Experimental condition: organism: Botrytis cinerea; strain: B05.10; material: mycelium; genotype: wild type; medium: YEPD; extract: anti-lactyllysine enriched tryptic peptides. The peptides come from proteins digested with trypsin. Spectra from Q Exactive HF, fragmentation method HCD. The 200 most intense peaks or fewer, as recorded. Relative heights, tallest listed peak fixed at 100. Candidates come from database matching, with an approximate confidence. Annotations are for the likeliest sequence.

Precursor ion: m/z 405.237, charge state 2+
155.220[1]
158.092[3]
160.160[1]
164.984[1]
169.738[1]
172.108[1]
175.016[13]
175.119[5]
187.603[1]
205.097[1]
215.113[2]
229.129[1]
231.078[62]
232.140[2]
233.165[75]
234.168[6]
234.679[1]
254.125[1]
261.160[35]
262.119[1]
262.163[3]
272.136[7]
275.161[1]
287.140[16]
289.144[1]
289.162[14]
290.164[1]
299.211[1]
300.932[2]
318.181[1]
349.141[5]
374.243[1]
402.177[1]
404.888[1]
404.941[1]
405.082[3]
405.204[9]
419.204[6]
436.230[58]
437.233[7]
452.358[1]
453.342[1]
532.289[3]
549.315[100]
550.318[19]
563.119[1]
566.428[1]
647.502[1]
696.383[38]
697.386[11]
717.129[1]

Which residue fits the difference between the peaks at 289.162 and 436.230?
Gap: 147.068 | Match: phenylalanine (F) | Residue mass: 147.068

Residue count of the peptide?
Number of residues: 7.

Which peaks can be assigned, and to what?
175.12,y(1)+ +R
232.14,y(2)+ +G
289.16,y(3)+ +G
436.23,y(4)+ +F
549.32,y(5)+ +I
275.16,y(5)++
696.38,y(6)+ +F
261.16,b(2)+ +IF
374.24,b(3)+ +I
158.09,y(1)-NH3+
215.11,y(2)-NH3+
272.14,y(3)-NH3+
419.20,y(4)-NH3+
532.29,y(5)-NH3+
233.17,a(2)+
205.10,int(FG)
262.12,int(FGG)
318.18,int(IFG)
234.17,a(2)+ 13C
262.16,b(2)+ 13C
290.16,y(3)+ 13C
437.23,y(4)+ 13C
550.32,y(5)+ 13C
697.39,y(6)+ 13C

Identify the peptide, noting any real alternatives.
IFIFGGR
Match confidence: almost certain, 98%

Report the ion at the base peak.
That's y(5)+ at m/z 549.315, in other words the last 5 residues (IFGGR), charge 1+.

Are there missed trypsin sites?
Missed sites: 0.